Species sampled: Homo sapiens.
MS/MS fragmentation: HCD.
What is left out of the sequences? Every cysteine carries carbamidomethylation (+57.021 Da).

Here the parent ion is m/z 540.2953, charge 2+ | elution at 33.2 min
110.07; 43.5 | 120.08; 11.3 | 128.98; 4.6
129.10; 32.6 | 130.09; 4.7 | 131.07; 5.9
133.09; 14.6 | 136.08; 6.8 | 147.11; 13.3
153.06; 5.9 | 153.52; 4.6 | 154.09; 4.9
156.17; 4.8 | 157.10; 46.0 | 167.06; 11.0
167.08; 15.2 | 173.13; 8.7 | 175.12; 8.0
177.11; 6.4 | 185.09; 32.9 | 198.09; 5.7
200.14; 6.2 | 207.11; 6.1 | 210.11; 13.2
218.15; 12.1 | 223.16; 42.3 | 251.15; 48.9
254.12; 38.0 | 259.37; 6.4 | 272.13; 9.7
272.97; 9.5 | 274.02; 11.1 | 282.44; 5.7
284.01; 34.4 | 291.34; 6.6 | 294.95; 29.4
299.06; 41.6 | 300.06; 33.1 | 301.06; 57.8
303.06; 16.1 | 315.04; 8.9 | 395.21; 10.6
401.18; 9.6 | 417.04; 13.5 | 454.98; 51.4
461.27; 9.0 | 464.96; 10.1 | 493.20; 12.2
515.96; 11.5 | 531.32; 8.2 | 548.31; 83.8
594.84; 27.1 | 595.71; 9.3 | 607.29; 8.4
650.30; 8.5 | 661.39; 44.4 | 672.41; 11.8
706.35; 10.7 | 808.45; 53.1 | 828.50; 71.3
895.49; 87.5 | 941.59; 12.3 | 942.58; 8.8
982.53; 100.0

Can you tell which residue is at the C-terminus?
Lysine (K)

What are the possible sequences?
PSSFISGSVAK
Reliability: very strong
Could also be: none

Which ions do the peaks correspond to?
147.11 = y1; 218.15 = y2; 461.27 = y5; 548.31 = y6; 661.39 = y7; 895.49 = y9; 982.53 = y10; 185.09 = b2; 272.13 = b3; 129.10 = y1-H2O; 130.09 = y1-NH3; 200.14 = y2-H2O; 167.08 = b2-H2O; 254.12 = b3-H2O; 401.18 = b4-H2O; 157.10 = a2; 120.08 = imm F

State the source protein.
RalBP1-associated Eps domain-containing protein 2 (REPS2, Q8NFH8), residues 297 to 307.

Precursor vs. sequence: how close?
We calculate m/z 540.2902, so the error is +9.4 ppm.

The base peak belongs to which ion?
m/z 982.53 is identified as y10, representing the last 10 residues (SSFISGSVAK), charge 1+.